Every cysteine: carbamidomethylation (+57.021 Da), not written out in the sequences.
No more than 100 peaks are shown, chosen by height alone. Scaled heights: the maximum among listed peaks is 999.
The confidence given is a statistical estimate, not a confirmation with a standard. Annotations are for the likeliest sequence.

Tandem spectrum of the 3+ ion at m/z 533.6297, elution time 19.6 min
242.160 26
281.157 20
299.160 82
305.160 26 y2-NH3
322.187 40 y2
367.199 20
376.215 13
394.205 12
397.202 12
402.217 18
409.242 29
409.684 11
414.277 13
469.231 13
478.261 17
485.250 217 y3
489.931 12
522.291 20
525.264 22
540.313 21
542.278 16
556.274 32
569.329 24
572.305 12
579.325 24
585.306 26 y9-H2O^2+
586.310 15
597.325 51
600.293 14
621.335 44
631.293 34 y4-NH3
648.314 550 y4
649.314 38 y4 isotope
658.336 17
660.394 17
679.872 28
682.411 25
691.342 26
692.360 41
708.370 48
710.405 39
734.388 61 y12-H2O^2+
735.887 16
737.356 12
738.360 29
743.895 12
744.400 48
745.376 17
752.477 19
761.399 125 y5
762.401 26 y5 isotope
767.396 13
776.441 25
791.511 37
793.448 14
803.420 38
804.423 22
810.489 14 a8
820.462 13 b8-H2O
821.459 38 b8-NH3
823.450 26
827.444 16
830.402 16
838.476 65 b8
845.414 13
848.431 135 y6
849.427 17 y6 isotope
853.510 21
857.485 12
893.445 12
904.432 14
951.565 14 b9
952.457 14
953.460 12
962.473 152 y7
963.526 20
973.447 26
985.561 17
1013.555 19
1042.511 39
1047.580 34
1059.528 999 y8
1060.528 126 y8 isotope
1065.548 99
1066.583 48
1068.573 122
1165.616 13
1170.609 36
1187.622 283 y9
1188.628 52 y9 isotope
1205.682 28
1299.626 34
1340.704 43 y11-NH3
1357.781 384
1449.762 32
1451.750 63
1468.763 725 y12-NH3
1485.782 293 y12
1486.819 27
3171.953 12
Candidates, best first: {"LQGLKPNSLYYFR": "99%"}
PTMs: none
Error: +3.5 ppm
Explained intensity: 64%
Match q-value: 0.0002
Source protein: Receptor-type tyrosine-protein phosphatase delta (Ptprd, Q64487)
Species: Mus musculus
Measured neutral mass: 1597.867 Da

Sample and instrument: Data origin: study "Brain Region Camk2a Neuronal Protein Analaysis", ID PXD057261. In terms of species, the sample is from Mus musculus. Brain tissue sonicated in urea/SDS lysis buffer, lipid and nucleic acid removal, pre-clearing, enrichment of azide-labelled proteins on DBCO agarose beads, digestion, desalting; nanoElute C18 25 cm, 32 min gradient, timsTOF Pro DDA-PASEF. The peptides result from digestion with trypsin. These spectra were measured on timsTOF Pro.